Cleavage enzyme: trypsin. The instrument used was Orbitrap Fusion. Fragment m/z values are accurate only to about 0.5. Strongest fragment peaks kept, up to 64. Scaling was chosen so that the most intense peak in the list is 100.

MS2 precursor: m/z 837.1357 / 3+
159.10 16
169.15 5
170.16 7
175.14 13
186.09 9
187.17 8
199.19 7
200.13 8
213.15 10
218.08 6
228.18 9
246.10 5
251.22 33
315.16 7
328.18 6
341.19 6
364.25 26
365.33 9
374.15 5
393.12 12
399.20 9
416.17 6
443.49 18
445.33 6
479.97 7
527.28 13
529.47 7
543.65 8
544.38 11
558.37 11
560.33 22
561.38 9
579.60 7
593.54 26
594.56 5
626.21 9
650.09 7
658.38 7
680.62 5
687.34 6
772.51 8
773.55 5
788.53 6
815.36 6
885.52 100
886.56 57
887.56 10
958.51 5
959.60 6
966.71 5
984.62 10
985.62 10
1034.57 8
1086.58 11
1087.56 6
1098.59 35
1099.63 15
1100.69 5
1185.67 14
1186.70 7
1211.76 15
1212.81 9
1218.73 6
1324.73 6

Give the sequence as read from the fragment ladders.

The precursor, m/z 837.1357 with charge state 3+, has neutral mass 2508.385 Da.

y series, C-terminal end first, starting from the mass of water plus a proton (19.018):
y1 175.14: +156.12 = R
y3 374.15: +199.01 = a gap, perhaps A + K/Q
y4 445.33: +71.18 = A
y5 558.37: +113.04 = L/I
y6 687.34: +128.97 = E
y7 788.53: +101.19 = T
y8 885.52: +96.99 = P
y9 984.62: +99.10 = V
y10 1098.59: +113.97 = N
y11 1211.76: +113.17 = L/I
y12 1324.73: +112.97 = L/I
Gap from the last y ion to MH+: 1184.66 = unidentified residues

We read the b series from the N-terminus, starting from a proton (1.007):
b2 251.22: +250.21 = a gap, perhaps H + L/I, or S + Y
b3 364.25: +113.03 = L/I
b5 560.33: +196.08 = a gap, perhaps P + V
b7 772.51: +212.18 = a gap, perhaps D + P, or L/I + V
b8 958.51: +186.00 = W
b9 1086.58: +128.07 = K/Q
b10 1185.67: +99.09 = V

Result: <250.21>L<196.08><212.18>W(K/Q)VLLNVPTELA<199.01>R, incomplete where a mass is shown. Mass does not tell L from I, so L stands for either.

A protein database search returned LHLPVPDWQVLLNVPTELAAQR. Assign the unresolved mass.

The gap of 250.21 is LH, calculated 250.143.
The gap of 196.08 is PV, calculated 196.121.
The gap of 212.18 is PD, calculated 212.080.
The gap of 199.01 is AQ, calculated 199.096.
Whole peptide: calculated 2508.385 Da, measured 2508.385.

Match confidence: 0.99
Annotated peaks: 159.10 [immonium W], 175.14 [y1], 251.22 [b2], 364.25 [b3], 365.33 [b3 13C], 374.15 [y3], 443.49 [y8++], 445.33 [y4], 479.97 [b8++], 558.37 [y5], 560.33 [b5], 561.38 [b5 13C], 593.54 [b10++], 650.09 [b11++], 687.34 [y6], 772.51 [b7], 773.55 [b7 13C], 788.53 [y7], 885.52 [y8], 886.56 [y8 13C], 958.51 [b8], 984.62 [y9], 1086.58 [b9], 1087.56 [b9 13C], 1098.59 [y10], 1099.63 [y10 13C], 1185.67 [b10], 1186.70 [b10 13C], 1211.76 [y11], 1212.81 [y11 13C], 1324.73 [y12]